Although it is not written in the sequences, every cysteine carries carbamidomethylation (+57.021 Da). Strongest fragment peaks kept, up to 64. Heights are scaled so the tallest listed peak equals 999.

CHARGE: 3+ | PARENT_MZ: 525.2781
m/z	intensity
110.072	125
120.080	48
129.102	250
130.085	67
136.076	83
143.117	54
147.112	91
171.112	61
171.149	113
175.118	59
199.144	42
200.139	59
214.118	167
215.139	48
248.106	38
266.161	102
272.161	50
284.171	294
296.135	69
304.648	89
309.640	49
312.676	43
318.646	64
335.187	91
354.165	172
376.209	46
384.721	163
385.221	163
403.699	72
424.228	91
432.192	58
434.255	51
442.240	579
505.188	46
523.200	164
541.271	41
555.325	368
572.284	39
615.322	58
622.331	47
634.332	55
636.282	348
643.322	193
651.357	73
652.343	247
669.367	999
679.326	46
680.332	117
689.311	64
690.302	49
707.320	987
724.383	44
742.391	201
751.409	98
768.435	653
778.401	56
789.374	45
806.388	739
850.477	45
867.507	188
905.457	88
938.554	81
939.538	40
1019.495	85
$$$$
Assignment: KM(+15.99)CSLAVVNLGTHK 0.99
Mods: oxidation on M2
Formula: C66H116N20O20S2
Backbone bonds with an ion: 10 of 13
Protein match: Gem-associated protein 4 (GEMIN4, P57678)
Position in protein: 563-576
Measured neutral mass: 1572.812 Da
Residues whose order the peaks leave open: K1-S4
Fragment ions: 110.072: imm H; 129.102: y1-H2O; 130.085: y1-NH3; 143.117: int(AV-CO); 147.112: y1; 171.112: int(AV); 171.149: int(VV-CO); 199.144: int(VV); 214.118: int(VN); 266.161: y2-H2O; 272.161: int(SLA); 284.171: y2; 296.135: int(GTH); 309.640: b5-H2O²⁺; 318.646: b5²⁺; 335.187: y6²⁺; 354.165: b6²⁺; 376.209: y7-NH3²⁺; 384.721: y7²⁺; 385.221: y3; 403.699: b7²⁺; 424.228: y4-H2O; 432.192: int(CSLA); 434.255: y8²⁺; 442.240: y4; 505.188: b4-H2O; 523.200: b4; 555.325: y5; 572.284: b5-CH4SO; 636.282: b5; 643.322: b6-CH4SO; 651.357: y6-H2O; 652.343: y6-NH3; 669.367: y6; 679.326: a6; 689.311: b6-H2O; 707.320: b6; 742.391: b7-CH4SO; 751.409: y7-NH3; 768.435: y7; 778.401: a7; 806.388: b7; 850.477: y8-NH3; 867.507: y8; 905.457: b8; 1019.495: b9

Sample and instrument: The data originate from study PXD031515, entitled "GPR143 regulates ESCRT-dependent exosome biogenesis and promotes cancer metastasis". Taxon: Homo sapiens. Tandem mass spectra were obtained on Q Exactive.